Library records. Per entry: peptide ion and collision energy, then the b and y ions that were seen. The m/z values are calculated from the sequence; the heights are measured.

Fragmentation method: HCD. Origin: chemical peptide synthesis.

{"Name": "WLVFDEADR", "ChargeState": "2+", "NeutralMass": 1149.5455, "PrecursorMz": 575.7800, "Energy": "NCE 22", "MZ": [175.1190, 290.1459, 300.1707, 361.1830, 399.2391, 426.1983, 490.2256, 546.3075, 605.2526, 661.3344, 752.3210, 851.3893, 964.4734], "ab": [20, 20, 690, 40, 200, 40, 70, 20, 130, 20, 570, 1000, 110], "ion": ["y(1)", "y(2)", "b(2)", "y(3)", "b(3)", "y(7)²⁺", "y(4)", "b(4)", "y(5)", "b(5)", "y(6)", "y(7)", "y(8)"]}

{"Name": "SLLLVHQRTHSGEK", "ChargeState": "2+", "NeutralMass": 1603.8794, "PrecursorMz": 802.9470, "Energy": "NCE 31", "MZ": [201.1234, 314.2074, 333.1768, 420.2089, 427.2915, 526.3599, 540.2707, 557.2678, 589.8049, 646.3469, 658.3155, 663.4188, 665.3729, 702.8890, 729.8942, 759.4310, 814.4166, 942.4752, 947.5785, 1079.5341, 1178.6025, 1185.6851, 1291.6865], "ab": [530, 1000, 160, 330, 460, 140, 510, 200, 250, 460, 140, 240, 150, 510, 740, 170, 180, 400, 120, 1000, 590, 260, 340], "ion": ["b(2)", "b(3)", "y(3)", "y(4)", "b(4)", "b(5)", "y(9)²⁺", "y(5)", "y(10)²⁺", "y(11)²⁺", "y(6)", "b(6)", "b(12)²⁺", "y(12)²⁺", "b(13)²⁺", "y(13)²⁺", "y(7)", "y(8)", "b(8)", "y(9)", "y(10)", "b(10)", "y(11)"]}

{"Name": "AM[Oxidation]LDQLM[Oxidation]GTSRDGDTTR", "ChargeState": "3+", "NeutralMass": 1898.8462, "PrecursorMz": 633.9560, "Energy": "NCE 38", "MZ": [175.1190, 219.0798, 276.1666, 332.1638, 377.2143, 454.2150, 504.7389, 533.2496, 549.2627, 606.7673, 663.3093, 664.2897, 727.3386, 784.8521, 841.3941], "ab": [448, 791, 104, 90, 1000, 149, 45, 433, 806, 179, 164, 313, 239, 299, 328], "ion": ["y(1)", "b(2)", "y(2)", "b(3)", "y(3)", "y(8)²⁺", "y(9)²⁺", "y(10)²⁺", "y(5)", "y(11)²⁺", "y(12)²⁺", "y(6)", "y(13)²⁺", "y(14)²⁺", "y(15)²⁺"]}

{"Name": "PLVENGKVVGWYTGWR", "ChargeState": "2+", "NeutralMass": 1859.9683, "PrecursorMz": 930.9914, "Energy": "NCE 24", "MZ": [175.1190, 211.1441, 310.2125, 439.2551, 519.2674, 553.2980, 682.3307, 738.4145, 776.3888, 825.9230, 837.4828, 868.4100, 882.4650, 925.4315, 936.5513, 1024.4999, 1123.5684, 1179.6521, 1308.6848, 1422.7277, 1551.7703], "ab": [250, 410, 180, 270, 130, 190, 270, 350, 180, 660, 460, 270, 190, 1000, 560, 650, 600, 190, 220, 220, 330], "ion": ["y(1)", "b(2)", "b(3)", "b(4)", "y(4)", "b(5)", "y(5)", "b(7)", "y(13)²⁺", "y(14)²⁺", "b(8)", "y(6)", "y(15)²⁺", "y(7)", "b(9)", "y(8)", "y(9)", "b(11)", "y(11)", "y(12)", "y(13)"]}